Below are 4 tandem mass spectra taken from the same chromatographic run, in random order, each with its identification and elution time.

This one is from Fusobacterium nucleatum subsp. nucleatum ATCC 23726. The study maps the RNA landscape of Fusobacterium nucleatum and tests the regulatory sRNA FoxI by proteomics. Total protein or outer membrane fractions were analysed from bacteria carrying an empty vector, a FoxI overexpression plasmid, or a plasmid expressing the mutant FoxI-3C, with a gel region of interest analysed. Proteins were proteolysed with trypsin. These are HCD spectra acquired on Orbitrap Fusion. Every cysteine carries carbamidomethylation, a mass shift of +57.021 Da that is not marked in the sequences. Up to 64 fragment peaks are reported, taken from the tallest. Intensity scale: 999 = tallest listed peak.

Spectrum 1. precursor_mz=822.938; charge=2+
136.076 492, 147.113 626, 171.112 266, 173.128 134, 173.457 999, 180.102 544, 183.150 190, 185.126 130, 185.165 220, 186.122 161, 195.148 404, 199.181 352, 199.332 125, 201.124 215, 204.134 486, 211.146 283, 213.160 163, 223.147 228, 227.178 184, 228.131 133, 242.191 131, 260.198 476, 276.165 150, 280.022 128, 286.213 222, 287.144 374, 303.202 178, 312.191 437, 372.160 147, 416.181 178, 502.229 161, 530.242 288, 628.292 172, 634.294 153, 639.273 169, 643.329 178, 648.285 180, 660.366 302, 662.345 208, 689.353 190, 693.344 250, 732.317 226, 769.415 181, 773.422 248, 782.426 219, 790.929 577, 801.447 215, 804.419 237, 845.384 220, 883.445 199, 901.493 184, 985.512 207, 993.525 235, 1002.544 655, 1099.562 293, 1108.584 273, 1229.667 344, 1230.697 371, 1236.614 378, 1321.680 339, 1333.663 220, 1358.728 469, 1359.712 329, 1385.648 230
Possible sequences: {"(+26)-IM(ox)ENLTQIREDIK": 0.85, "something else": 0.15}
Peak annotations: 147.113 -> y1; 260.198 -> y2; 287.144 -> b2; 416.181 -> b3; 643.329 -> y5-NH3; 660.366 -> y5; 693.344 -> b11^2; 790.929 -> parent-CH4SO^2; 901.493 -> y7; 985.512 -> b8; 1002.544 -> y8; 1229.667 -> y10; 1321.680 -> b11-CH4SO; 1358.728 -> y11; 1385.648 -> b11
Elution time: 29.3 minutes

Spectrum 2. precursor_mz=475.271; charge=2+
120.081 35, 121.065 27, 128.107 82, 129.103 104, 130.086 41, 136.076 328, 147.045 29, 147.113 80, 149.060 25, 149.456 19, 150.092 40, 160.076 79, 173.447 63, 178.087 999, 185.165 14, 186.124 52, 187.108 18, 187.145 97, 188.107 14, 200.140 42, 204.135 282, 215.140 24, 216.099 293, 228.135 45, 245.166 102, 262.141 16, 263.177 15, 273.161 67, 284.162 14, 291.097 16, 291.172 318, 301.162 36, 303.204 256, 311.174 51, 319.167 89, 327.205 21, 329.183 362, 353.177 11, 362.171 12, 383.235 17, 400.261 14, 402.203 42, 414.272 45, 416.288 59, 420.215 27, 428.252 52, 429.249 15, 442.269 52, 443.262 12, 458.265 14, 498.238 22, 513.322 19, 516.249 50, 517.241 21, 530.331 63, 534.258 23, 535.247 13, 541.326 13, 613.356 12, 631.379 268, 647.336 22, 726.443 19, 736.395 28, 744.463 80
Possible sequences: {"(ac)-YLTNIVGK": 0.90}
Peak annotations: 129.103 -> y1-H2O; 130.086 -> y1-NH3; 136.076 -> immonium Y; 147.113 -> y1; 178.087 -> a1; 186.124 -> y2-H2O; 187.108 -> y2-NH3; 187.145 -> int(LT-CO); 200.140 -> int(NI-CO); 204.135 -> y2; 215.140 -> int(LT); 216.099 -> int(TN); 228.135 -> int(NI); 291.172 -> a2; 303.204 -> y3; 311.174 -> int(LTN-H2O); 319.167 -> b2; 327.205 -> int(NIV); 329.183 -> int(LTN); 402.203 -> b3-H2O; 416.288 -> y4; 420.215 -> b3; 428.252 -> int(TNIV); 442.269 -> int(LTNI); 516.249 -> b4-H2O; 530.331 -> y5; 534.258 -> b4; 631.379 -> y6; 647.336 -> b5; 744.463 -> y7
Elution time: 31.8 minutes

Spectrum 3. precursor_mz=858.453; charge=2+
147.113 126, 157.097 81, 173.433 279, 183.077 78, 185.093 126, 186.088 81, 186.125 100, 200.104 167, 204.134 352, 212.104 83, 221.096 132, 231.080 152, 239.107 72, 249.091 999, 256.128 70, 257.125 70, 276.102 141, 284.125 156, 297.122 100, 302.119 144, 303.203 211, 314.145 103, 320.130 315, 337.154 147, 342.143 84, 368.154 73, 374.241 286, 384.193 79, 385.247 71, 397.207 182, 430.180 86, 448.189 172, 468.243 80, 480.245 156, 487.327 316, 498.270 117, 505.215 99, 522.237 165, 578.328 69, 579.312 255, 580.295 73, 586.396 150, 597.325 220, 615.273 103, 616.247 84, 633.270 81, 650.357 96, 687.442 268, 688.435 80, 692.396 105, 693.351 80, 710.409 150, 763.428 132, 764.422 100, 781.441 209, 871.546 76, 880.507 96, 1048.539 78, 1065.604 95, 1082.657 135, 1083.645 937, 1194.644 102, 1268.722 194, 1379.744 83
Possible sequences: {"M(ox)TAQGQPN(deam)AITVLAVGK": 0.95}
Peak annotations: 147.113 -> y1; 157.097 -> int(VG); 185.093 -> b2-CH4SO; 186.088 -> int(QG); 186.125 -> y2-H2O; 200.104 -> int(AQ); 204.134 -> y2; 221.096 -> a2; 231.080 -> b2-H2O; 249.091 -> b2; 256.128 -> b3-CH4SO; 257.125 -> int(AQG); 284.125 -> int(PN(deam)A); 302.119 -> b3-H2O; 303.203 -> y3; 314.145 -> int(QGQ); 320.130 -> b3; 374.241 -> y4; 385.247 -> int(AITV); 397.207 -> int(PN(deam)AI); 430.180 -> b4-H2O; 448.189 -> b4; 487.327 -> y5; 505.215 -> b5; 586.396 -> y6; 597.325 -> int(PN(deam)AITV); 616.247 -> b6-NH3; 633.270 -> b6; 687.442 -> y7; 871.546 -> y9; 1083.645 -> y11; 1268.722 -> y13; 1379.744 -> y14-NH3
Elution time: 29.6 minutes

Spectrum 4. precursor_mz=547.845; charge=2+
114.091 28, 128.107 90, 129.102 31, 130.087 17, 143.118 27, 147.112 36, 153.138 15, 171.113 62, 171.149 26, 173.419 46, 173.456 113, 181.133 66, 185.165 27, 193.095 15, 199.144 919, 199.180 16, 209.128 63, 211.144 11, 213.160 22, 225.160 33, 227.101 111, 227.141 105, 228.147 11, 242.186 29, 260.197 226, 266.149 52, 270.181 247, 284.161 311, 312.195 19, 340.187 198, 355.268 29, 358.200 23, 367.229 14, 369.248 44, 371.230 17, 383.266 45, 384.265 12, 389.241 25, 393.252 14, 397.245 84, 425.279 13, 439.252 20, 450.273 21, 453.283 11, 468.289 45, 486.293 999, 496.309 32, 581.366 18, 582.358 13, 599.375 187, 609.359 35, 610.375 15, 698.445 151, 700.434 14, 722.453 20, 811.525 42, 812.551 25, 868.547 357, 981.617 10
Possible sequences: {"(ac)-AIGLVIPELK": 0.85, "something else": 0.15}
Peak annotations: 129.102 -> y1-H2O; 130.087 -> y1-NH3; 143.118 -> int(IG-CO); 147.112 -> y1; 171.113 -> int(IG); 185.165 -> int(LV-CO); 199.144 -> a2; 209.128 -> b2-H2O; 211.144 -> int(IP); 213.160 -> int(LV); 227.101 -> int(PE); 227.141 -> b2; 242.186 -> y2-H2O; 260.197 -> y2; 266.149 -> b3-H2O; 270.181 -> int(GLV); 284.161 -> b3; 340.187 -> int(IPE); 369.248 -> a4; 371.230 -> y3-H2O; 383.266 -> int(IGLV); 389.241 -> y3; 397.245 -> b4; 439.252 -> int(VIPE); 468.289 -> y4-H2O; 486.293 -> y4; 496.309 -> b5; 581.366 -> y5-H2O; 582.358 -> y5-NH3; 599.375 -> y5; 698.445 -> y6; 811.525 -> y7; 868.547 -> y8; 981.617 -> y9
Elution time: 37.0 minutes